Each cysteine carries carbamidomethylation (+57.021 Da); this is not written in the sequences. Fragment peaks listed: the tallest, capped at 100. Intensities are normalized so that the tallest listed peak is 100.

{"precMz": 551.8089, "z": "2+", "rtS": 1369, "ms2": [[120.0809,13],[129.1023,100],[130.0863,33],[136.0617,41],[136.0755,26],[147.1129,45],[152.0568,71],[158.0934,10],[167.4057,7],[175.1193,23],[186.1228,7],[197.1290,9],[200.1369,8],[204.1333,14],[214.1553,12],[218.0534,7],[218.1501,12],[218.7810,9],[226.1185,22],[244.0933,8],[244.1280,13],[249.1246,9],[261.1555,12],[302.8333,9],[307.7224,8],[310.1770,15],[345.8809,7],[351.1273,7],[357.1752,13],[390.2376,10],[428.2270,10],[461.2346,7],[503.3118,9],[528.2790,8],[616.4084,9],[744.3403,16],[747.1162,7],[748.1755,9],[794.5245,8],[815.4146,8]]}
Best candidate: DKQDIITAAK
ID confidence: 0.99
PTMs: none | Calculated monoisotopic mass: 1101.6030 Da | Precursor error: +0.2 ppm | Bond coverage: 6 of 9 | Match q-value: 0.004 | Protein match: Pyruvate kinase (pykA, B4EVU2) | Location: 178-187 | Measured neutral mass: 1101.603 Da
Annotated peaks:
129.1023 y1-H2O+
147.1129 y1+
130.0863 y1-NH3+
226.1185 b2-H2O+
244.1280 b2+
357.1752 int QDI
218.1501 y2+
390.2376 y4+
503.3118 y5+
616.4084 y6+

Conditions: The study covers Candida albicans and Proteus mirabilis HI4320. The sample: strain: HI4320; medium: KBM cell culture medium; treatment: none (unconditioned medium); time: 5 h. The digesting enzyme was trypsin. For these measurements the instrument was Q Exactive HF.